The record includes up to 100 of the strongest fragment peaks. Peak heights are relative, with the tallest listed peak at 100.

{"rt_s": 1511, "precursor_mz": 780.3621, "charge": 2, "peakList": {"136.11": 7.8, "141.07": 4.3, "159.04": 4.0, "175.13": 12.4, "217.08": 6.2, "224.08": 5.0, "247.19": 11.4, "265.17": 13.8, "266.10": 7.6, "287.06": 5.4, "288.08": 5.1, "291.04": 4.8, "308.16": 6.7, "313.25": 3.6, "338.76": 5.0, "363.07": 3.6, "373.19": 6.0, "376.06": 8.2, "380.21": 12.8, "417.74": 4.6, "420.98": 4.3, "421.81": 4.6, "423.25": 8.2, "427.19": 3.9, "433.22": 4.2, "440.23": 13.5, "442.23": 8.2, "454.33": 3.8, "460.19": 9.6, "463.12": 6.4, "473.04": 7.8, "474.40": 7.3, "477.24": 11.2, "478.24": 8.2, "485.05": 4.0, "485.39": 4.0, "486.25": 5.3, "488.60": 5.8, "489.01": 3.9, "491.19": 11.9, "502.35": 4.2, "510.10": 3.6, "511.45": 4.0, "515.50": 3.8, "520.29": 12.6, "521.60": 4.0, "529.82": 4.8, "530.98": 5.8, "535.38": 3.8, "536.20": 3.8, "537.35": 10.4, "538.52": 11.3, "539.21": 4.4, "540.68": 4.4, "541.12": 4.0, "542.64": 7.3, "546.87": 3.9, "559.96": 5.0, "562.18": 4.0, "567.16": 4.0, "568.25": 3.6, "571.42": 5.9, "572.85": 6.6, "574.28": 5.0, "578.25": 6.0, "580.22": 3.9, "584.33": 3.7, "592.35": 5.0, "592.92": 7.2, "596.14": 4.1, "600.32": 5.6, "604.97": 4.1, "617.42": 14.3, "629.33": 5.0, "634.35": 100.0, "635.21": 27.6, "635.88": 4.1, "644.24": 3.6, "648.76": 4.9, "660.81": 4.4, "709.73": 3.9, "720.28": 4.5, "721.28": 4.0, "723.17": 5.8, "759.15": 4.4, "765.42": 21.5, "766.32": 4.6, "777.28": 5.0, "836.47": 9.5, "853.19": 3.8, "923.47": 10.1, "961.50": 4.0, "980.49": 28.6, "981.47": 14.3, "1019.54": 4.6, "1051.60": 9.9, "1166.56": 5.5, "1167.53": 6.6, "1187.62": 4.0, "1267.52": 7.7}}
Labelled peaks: {"y6": 634.35, "y10": 980.49, "y6 M+1": 635.21, "y7": 765.42, "y10 M+1": 981.47, "y6-NH3": 617.42, "a2": 265.17, "y4": 440.23, "y5-NH3": 520.29, "y1": 175.13, "b4-H2O": 491.19, "y5": 537.35, "y9": 923.47, "y11": 1051.60, "y8": 836.47, "b3-H2O": 376.06, "y4-NH3": 423.25, "imm. Y": 136.11, "y13": 1267.52, "y12": 1166.56, "b8-H2O": 777.28, "y7 M+1": 766.32, "b5-H2O": 562.18, "b5": 580.22}
Call: EYTDAGSAMPPPPAR (0.99)
Modifications: none | Chemical formula: C67H102N18O23S | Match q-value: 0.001 | Source protein: Uncharacterized protein (CHLRE_09g389150v5, A0A2K3DDM6) | Residues: 289-303 | Neutral mass: 1558.710 Da | Order not fixed by the main ion series: E1-Y2, P12-A14

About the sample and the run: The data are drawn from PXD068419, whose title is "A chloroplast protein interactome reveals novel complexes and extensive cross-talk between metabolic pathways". The sample analysed here came from Chlamydomonas reinhardtii. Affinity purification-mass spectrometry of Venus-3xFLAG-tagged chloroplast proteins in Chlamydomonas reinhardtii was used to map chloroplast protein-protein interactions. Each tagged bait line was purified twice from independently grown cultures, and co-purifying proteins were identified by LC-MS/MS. Conditions of this sample: material: cells; genotype: expressing Venus-3xFLAG-tagged chloroplast protein; treatment: anti-FLAG affinity purification; medium: TP medium, air bubbling, 150 umol photons m-2 s-1 light; extract: FLAG pull-down eluate, in-gel tryptic digest. Proteolytic enzyme: trypsin. Spectra from Orbitrap Fusion Lumos. Low-resolution MS/MS; allow 0.5 m/z on fragment masses.